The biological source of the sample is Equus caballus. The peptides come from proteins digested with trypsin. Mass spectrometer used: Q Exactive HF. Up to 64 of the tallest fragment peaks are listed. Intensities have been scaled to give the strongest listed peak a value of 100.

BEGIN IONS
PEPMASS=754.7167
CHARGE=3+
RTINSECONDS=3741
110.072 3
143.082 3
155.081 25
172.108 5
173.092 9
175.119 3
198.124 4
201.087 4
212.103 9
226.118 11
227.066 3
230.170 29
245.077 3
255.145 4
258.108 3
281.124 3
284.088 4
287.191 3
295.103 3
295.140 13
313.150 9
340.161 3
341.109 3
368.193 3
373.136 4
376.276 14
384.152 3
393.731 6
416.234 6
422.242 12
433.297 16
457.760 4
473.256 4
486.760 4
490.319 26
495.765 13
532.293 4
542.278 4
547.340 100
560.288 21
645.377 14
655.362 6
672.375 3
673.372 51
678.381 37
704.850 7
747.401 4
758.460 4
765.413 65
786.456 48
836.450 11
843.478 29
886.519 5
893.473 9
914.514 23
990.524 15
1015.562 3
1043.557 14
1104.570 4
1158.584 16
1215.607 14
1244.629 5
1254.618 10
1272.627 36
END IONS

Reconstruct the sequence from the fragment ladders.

The precursor's neutral mass is 2261.128 Da, given m/z 754.7167 and charge 3+.

y ladder, starting at 19.018 for water plus a proton, read from the C-terminus:
y1 376.276: +357.258 = K(+229.16)
y2 433.297: +57.021 = G
y3 490.319: +57.022 = G
y4 547.340: +57.021 = G
y5 678.381: +131.041 = M
y6 765.413: +87.032 = S
y7 836.450: +71.037 = A
y8 893.473: +57.023 = G
y9 990.524: +97.051 = P
y? 1104.570: +114.046 = possibly N, or G + G
From: last y ion; to: whole peptide (MH+); difference: 1157.57 = unidentified residues

Take a proton (1.007) as the start and read the b series from the N-terminus:
b1 287.191: +286.184 = G with the terminal +229.16
b2 416.234: +129.043 = E
b3 473.256: +57.022 = G
b4 560.288: +87.032 = S
b5 673.372: +113.084 = L/I
b6 786.456: +113.084 = L/I
b7 843.478: +57.022 = G
b8 914.514: +71.036 = A
b9 1043.557: +129.043 = E
b10 1158.584: +115.027 = D
b11 1215.607: +57.023 = G
b12 1272.627: +57.020 = G

Match = [TMT6plex]-GEGSLLGAEDGGPGASMGGGK[TMT6plex], mass (calc.) = 2261.136 Da. The steps do not tell L from I, so the letters chosen there are not shown by the ladders.

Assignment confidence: 99%
Annotation: {"int(GP)": 155.081, "int(AE-CO)": 173.092, "int(AE)": 201.087, "int(GGP)": 212.103, "int(PGA)": 226.118, "int(ED-H2O)": 227.066, "whole tag": 230.170, "int(ED)": 245.077, "int(GAE)": 258.108, "b(1)": 287.191, "int(PGAS)": 313.150, "int(GAED)": 373.136, "y(1)": 376.276, "b(2)": 416.234, "y(2)": 433.297, "b(3)": 473.256, "y(9)-H2O²⁺": 486.760, "y(3)": 490.319, "y(9)²⁺": 495.765, "a(4)": 532.293, "b(4)-H2O": 542.278, "y(4)": 547.340, "b(4)": 560.288, "a(5)": 645.377, "b(5)-H2O": 655.362, "b(5)": 673.372, "y(5)": 678.381, "y(6)-H2O": 747.401, "a(6)": 758.460, "y(6)": 765.413, "b(6)": 786.456, "y(7)": 836.450, "b(7)": 843.478, "a(8)": 886.519, "y(8)": 893.473, "b(8)": 914.514, "y(9)": 990.524, "a(9)": 1015.562, "b(9)": 1043.557, "y(11)": 1104.570, "b(10)": 1158.584, "b(11)": 1215.607, "a(12)": 1244.629, "b(12)-H2O": 1254.618, "b(12)": 1272.627}